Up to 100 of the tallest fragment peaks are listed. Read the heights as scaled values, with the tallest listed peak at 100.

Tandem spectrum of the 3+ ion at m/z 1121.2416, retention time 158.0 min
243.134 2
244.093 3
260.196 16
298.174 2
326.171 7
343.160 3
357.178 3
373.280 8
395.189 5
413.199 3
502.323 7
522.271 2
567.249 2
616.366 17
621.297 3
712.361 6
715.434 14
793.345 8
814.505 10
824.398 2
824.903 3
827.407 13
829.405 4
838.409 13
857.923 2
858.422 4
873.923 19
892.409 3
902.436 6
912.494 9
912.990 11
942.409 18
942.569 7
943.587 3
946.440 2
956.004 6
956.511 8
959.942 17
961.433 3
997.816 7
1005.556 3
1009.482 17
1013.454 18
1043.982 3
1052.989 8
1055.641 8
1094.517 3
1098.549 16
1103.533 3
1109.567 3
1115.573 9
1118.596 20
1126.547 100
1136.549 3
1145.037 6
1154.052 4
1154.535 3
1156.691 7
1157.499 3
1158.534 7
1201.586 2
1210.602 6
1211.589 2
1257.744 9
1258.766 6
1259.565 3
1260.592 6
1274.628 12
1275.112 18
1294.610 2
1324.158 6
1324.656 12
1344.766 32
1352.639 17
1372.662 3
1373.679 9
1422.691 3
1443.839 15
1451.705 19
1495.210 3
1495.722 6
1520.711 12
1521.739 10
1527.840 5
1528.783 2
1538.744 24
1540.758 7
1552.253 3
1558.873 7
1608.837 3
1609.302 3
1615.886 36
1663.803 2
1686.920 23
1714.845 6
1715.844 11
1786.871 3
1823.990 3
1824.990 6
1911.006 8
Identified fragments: y_2 (260.20); y_3 (373.28); y_4 (502.32); y_5 (616.37); y_6 (715.43); y_7 (814.51); y_8 (942.57); y_9 (1055.64); y_10 (1156.69); y_11 (1257.74); y_12 (1344.77); y_13 (1443.84); y_14 (1558.87); y_15 (1615.89); y_16 (1686.92); y_17 (1823.99); y_17 2+ (912.49); y_18 (1911.01); y_18 2+ (956.00); y_19 2+ (1005.56); y_21 2+ (1118.60); b_7 (712.36); b_8 (827.41); b_9 (942.41); b_10 (1013.45); b_11 (1126.55); b_13 (1352.64); b_14 (1451.71); b_15 (1538.74); b_16 2+ (838.41); b_17 2+ (873.92); b_18 2+ (902.44); b_19 2+ (959.94); b_20 2+ (1009.48); b_21 2+ (1052.99); b_22 2+ (1103.53); b_23 2+ (1154.05); b_24 2+ (1210.60); b_25 2+ (1274.63); b_26 2+ (1324.16); b_27 2+ (1373.68); b_29 2+ (1495.21); b_15-H2O (1520.71); b_15-NH3 (1521.74); b_16-H2O 2+ (829.41); b_18-NH3 (1786.87); b_21-H2O 2+ (1043.98); b_22-H2O 2+ (1094.52); b_23-H2O 2+ (1145.04); b_24-H2O 2+ (1201.59); a_11 (1098.55); a_13 (1324.66); precursor-NH3 3+ (1115.57); int. EL (243.13); int. NE (244.09); int. PEV (326.17); int. VNE (343.16); int. NEL (357.18); int. PEVS (413.20); int. PEVSHA (621.30); y_17 2+ isotope (912.99); y_18 2+ isotope (956.51); b_29 2+ isotope (1495.72); y_17 isotope (1824.99)
Plausible peptides:
1. RVGNVGEDDAIPEVSHAGDVSTTLQVVNELLK [0.99]
Modified residues: none; Molecular formula: C143H237N41O52; Precursor mass error: -3.9 ppm; Bond coverage: 23 of 31; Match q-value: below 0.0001; Taxon: Saccharomyces cerevisiae; Order not shown by the fragments: R1-E7, P12-E13, L31-K32

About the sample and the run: The sample was prepared from Saccharomyces cerevisiae. Sample details: material: whole cell lysate, affinity pulldown eluate; medium: YPD; time: mid-exponential phase. The digestion used trypsin. Spectra from Q Exactive.